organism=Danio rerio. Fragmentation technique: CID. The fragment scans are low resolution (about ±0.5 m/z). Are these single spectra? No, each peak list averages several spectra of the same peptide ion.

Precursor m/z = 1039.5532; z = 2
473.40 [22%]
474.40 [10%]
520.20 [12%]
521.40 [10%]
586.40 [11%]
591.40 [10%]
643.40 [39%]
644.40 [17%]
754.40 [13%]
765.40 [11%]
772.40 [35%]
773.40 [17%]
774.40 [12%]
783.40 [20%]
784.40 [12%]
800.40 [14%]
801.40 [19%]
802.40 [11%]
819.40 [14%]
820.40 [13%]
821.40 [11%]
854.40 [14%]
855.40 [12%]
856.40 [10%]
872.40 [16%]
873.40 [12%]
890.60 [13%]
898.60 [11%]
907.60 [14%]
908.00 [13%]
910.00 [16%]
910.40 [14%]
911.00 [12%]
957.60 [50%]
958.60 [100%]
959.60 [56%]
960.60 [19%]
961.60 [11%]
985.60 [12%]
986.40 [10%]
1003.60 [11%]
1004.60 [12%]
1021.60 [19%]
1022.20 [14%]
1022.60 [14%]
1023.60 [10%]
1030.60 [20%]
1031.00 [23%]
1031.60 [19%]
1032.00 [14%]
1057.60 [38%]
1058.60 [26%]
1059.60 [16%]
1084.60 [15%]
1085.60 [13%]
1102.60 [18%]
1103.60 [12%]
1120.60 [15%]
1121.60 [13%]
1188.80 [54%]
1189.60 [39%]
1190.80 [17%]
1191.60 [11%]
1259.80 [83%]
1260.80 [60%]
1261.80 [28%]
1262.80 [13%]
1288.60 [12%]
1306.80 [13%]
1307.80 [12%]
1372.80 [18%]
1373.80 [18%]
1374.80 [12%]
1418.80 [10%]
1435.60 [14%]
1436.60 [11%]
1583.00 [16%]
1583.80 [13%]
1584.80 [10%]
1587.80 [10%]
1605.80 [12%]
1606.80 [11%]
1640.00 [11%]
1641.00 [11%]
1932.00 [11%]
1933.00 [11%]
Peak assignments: 958.60 y8, 1259.80 y11, 1260.80 y11 13C, 959.60 y8 13C, 1188.80 y10, 643.40 y6, 1057.60 y9, 772.40 y7, 1058.60 y9 13C, 473.40 y4, 1030.60 precursor-H2O²⁺, 801.40 b8-H2O, 1021.60 b10, 1372.80 y12, 1373.80 y12 13C, 1102.60 b11-H2O, 773.40 y7 13C, 644.40 y6 13C, 1583.00 y14, 1120.60 b11, 819.40 b8, 907.60 y17²⁺, 1435.60 b13, 1583.80 y14 13C, 1306.80 b12, 890.60 b9, 1121.60 b11 13C, 1103.60 b11-H2O 13C, 1605.80 b15, 1288.60 b12-H2O, 1307.80 b12 13C, 1003.60 b10-H2O, 1641.00 y15 13C, 1606.80 b15 13C, 802.40 b8-H2O 13C, 586.40 y5, 1932.00 b18, 1640.00 y15, 1436.60 b13 13C, 1933.00 b18 13C, 1587.80 b15-H2O
Assignment: YTSSGPLLAMVWEGLNVIK
Probability: 0.99
Could also be: -
Modified residues: none; Monoisotopic mass: 2077.0918 Da; Matched intensity: 58%; Cleavages seen: 13 of 18; Residues whose order the peaks leave open: Y1-T2, P6-L7, N16-I18